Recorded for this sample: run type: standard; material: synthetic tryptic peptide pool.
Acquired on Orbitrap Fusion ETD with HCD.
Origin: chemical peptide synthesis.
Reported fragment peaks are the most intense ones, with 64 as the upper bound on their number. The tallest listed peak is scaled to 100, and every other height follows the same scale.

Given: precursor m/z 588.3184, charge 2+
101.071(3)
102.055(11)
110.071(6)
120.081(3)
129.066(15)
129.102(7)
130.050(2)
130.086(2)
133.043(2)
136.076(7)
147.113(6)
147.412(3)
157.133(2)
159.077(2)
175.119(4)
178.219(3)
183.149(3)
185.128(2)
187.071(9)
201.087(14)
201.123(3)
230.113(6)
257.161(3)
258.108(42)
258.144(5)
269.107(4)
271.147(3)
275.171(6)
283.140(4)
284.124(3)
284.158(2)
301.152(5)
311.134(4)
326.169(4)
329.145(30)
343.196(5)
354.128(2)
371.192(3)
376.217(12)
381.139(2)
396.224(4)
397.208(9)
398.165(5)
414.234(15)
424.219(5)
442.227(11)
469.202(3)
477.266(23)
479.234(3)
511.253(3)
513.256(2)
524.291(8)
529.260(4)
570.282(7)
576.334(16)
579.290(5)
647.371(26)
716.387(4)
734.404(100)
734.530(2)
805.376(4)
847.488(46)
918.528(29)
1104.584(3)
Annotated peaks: 147.113 [y1], 275.171 [y2], 376.217 [y3], 477.266 [y4], 576.334 [y5], 647.371 [y6], 734.404 [y7], 847.488 [y8], 918.528 [y9], 258.108 [b2], 329.145 [b3], 442.227 [b4], 529.260 [b5], 129.102 [y1-H2O], 130.086 [y1-NH3], 257.161 [y2-H2O], 258.144 [y2-NH3], 716.387 [y7-H2O], 311.134 [b3-H2O], 424.219 [b4-H2O], 511.253 [b5-H2O], 102.055 [a1], 230.113 [a2], 301.152 [a3], 414.234 [a4], 157.133 [int(AL-CO)], 159.077 [int(SA)], 185.128 [int(AL)], 201.123 [int(LS)], 343.196 [int(ALSA)], 101.071 [Imm-Q]
Call: EQALSAVTTQK
Match probability: 99%
Close rivals: none in contention
Monoisotopic mass: 1174.6194 Da
Mass error: +2.4 ppm
Matched intensity: 74%
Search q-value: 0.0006
Observed mass: 1174.622 Da